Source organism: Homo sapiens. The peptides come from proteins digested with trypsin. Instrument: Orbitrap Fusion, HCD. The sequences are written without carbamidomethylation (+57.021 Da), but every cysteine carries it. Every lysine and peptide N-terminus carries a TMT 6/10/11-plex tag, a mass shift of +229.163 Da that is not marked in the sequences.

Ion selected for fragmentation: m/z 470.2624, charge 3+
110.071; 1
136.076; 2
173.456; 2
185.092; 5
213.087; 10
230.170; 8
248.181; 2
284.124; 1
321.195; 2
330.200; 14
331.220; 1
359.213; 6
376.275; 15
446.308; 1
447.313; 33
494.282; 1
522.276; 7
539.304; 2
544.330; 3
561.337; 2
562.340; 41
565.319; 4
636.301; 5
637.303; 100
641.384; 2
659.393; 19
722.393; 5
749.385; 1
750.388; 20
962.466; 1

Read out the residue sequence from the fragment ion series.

The neutral mass calculated from the precursor m/z 470.2624 and charge 3+ is 1407.765 Da.

y ladder (C-terminus first), start = water + proton (19.018):
y1 376.275: +357.257 = K(+229.16)
y2 447.313: +71.038 = A
y3 562.340: +115.027 = D
y4 659.393: +97.053 = P
Intact peptide (MH+) less the final y ion: 749.38 = an open gap

b fragments, read from the N-terminus, starting with one proton (1.007):
b1 359.213: +358.206 = E with the terminal +229.16
b2 522.276: +163.063 = Y
b3 637.303: +115.027 = D
b4 750.388: +113.085 = L/I
b6 962.466: +212.078 = possibly D + P (order not shown)
From the end of the b ladder to the whole peptide (MH+, less water): 428.30 = possibly A + K(+229.16) (order not shown)

The spectrum matches EYDLPDAK, whose calculated mass is 1407.765 Da. Note that the steps do not separate L from I.

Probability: 99%
Peak identities: {"376.275": "y1", "447.313": "y2", "562.340": "y3", "659.393": "y4", "330.200": "y4^2+", "359.213": "b1", "522.276": "b2", "637.303": "b3", "750.388": "b4", "962.466": "b6", "544.330": "y3-H2O", "641.384": "y4-H2O", "321.195": "y4-H2O^2+", "331.220": "a1", "494.282": "a2", "722.393": "a4", "185.092": "int(PD-CO)", "213.087": "int(PD)", "284.124": "int(PDA)", "136.076": "Y immonium", "230.170": "whole tag"}